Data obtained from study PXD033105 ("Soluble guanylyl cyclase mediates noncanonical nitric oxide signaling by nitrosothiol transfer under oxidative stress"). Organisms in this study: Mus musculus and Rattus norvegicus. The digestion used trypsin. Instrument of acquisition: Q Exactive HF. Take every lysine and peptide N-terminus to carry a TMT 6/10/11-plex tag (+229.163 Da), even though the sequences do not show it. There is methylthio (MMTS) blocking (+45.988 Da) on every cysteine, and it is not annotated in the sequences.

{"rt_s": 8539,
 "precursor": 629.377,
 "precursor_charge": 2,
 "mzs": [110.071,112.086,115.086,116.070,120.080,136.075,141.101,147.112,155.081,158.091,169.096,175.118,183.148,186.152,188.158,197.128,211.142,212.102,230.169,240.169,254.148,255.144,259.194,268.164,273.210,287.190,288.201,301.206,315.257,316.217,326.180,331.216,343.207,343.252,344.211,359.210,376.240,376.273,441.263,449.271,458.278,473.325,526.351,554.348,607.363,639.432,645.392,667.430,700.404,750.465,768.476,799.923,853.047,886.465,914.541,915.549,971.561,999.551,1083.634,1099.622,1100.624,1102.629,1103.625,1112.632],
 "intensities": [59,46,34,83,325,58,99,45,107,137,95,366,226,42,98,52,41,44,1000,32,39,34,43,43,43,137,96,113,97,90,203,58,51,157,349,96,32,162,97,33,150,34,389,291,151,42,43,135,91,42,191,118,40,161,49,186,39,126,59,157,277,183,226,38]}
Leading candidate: GGPILTFPAR
ID confidence: 0.99
Modified residues: only the fixed ones | Matched intensity: 53% | Cleavages seen: 8 of 9 | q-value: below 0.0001 | Precursor neutral mass: 1256.739 Da
Peak assignments: 112.086: immonium R-17 | 120.080: immonium F | 158.091: y1-17 | 175.118: y1 | 230.169: tag ion | 259.194: a1 | 268.164: internal GPI | 287.190: b1 | 316.217: a2 | 326.180: y3-17 | 343.207: y3 | 344.211: b2 | 441.263: b3 | 526.351: a4 | 554.348: b4 | 639.432: a5 | 667.430: b5 | 750.465: b6-18 | 768.476: b6 | 914.541: y8 | 915.549: b7 | 971.561: y9 | 1083.634: b9